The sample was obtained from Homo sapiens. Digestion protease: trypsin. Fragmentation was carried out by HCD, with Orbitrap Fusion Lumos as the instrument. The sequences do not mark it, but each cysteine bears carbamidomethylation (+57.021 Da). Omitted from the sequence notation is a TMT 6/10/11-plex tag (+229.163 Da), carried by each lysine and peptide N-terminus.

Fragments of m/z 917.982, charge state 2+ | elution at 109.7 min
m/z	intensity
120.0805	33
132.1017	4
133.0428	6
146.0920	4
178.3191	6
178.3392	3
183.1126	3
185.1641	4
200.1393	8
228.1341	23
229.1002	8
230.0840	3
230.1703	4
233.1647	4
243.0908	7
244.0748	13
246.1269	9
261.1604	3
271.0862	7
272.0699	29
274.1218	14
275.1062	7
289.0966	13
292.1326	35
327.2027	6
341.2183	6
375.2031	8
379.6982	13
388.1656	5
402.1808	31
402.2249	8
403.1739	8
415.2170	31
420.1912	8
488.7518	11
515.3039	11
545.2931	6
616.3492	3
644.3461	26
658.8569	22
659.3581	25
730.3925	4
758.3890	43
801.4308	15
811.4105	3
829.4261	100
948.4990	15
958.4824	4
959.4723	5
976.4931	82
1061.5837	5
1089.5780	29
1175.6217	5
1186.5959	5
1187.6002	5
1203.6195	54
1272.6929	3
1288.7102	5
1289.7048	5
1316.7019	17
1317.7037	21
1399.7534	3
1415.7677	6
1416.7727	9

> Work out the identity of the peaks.
120.0805 is imm F, 132.1017 is y1, 133.0428 is imm C(cam), 200.1393 is internal-LN-28, 228.1341 is internal-LN, 230.1703 is whole tag, 233.1647 is internal-FL-28, 261.1604 is internal-FL, 274.1218 is y2-18, 289.0966 is internal-QC, 292.1326 is y2, 327.2027 is internal-NLV, 341.2183 is internal-LNL, 375.2031 is internal-FLN, 388.1656 is internal-VQC, 402.1808 is y3-18, 420.1912 is y3, 515.3039 is b3, 616.3492 is a4, 644.3461 is b4, 730.3925 is a5, 758.3890 is b5, 801.4308 is a6, 811.4105 is b6-18, 829.4261 is b6, 948.4990 is a7, 958.4824 is b7-18, 959.4723 is b7-17, 976.4931 is b7, 1061.5837 is a8, 1089.5780 is b8, 1175.6217 is a9, 1186.5959 is b9-17, 1187.6002 is b9-17 isotope, 1203.6195 is b9, 1288.7102 is a10, 1289.7048 is a10 isotope, 1316.7019 is b10, 1317.7037 is b10 isotope, 1415.7677 is b11, 1416.7727 is b11 isotope

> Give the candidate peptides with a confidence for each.
- GDLENAFLNLVQCI [0.99]